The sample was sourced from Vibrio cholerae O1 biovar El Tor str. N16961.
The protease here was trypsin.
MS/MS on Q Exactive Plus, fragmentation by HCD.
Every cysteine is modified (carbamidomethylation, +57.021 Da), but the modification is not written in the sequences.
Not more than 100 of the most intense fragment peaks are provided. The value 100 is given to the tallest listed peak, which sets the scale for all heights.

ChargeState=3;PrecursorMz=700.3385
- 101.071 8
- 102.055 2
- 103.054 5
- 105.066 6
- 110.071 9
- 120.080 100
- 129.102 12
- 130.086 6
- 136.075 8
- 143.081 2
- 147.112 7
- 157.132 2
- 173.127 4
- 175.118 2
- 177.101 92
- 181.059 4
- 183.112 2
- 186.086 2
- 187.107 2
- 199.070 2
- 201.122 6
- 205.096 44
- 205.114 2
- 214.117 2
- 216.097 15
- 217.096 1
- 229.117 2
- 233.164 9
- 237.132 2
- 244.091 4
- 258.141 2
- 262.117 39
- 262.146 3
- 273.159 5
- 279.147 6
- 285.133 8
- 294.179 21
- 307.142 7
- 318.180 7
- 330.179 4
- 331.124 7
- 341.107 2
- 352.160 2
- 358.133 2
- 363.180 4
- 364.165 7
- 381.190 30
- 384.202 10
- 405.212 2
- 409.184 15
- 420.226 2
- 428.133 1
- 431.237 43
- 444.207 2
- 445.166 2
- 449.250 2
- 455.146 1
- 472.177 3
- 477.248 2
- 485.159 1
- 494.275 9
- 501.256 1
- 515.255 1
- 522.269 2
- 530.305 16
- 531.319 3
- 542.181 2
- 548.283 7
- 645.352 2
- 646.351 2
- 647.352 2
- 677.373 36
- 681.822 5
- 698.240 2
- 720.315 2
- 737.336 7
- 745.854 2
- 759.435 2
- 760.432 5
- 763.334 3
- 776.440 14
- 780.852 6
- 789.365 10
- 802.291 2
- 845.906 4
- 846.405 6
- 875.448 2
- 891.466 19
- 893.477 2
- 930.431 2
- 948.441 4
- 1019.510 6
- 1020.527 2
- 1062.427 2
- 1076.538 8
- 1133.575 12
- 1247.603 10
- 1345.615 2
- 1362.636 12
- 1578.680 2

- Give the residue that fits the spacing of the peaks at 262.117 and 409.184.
  The observed gap, 147.067, agrees with the residue mass of phenylalanine (F), 147.068.

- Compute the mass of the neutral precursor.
  The neutral mass is 2097.994 Da, from (m/z − 1.00728) × 3.

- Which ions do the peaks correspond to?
  147.112,y1
294.179,y2
431.237,y3
530.305,y4
677.373,y5
776.440,y6
891.466,y7
1076.538,y9
1133.575,y10
1247.603,y11
1362.636,y12
681.822,y12^2
745.854,y13^2
789.365,y14^2
845.906,y15^2
205.096,b2
262.117,b3
409.184,b4
522.269,b5
129.102,y1-H2O
130.086,y1-NH3
501.256,y8-H2O^2
1345.615,y12-NH3
737.336,y13-NH3^2
780.852,y14-NH3^2
177.101,a2
381.190,a4
494.275,a5
173.127,IS-CO internal
183.112,IS-H2O internal
186.086,GQ internal
201.122,IS internal
216.097,SQ internal
237.132,VH internal
244.091,QD internal
285.133,HF internal
318.180,GFI internal
331.124,SQD internal
352.160,FGF internal
358.133,QDN internal
384.202,FVH internal
405.212,GFIS internal
444.207,ISQD internal
445.166,SQDN internal
101.071,immonium Q
110.071,immonium H
120.080,immonium F
846.405,y15^2 isotope

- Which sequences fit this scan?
  GFGFISQDNGGQDVFVHFK
Confidence: 0.99
Also possible: nothing close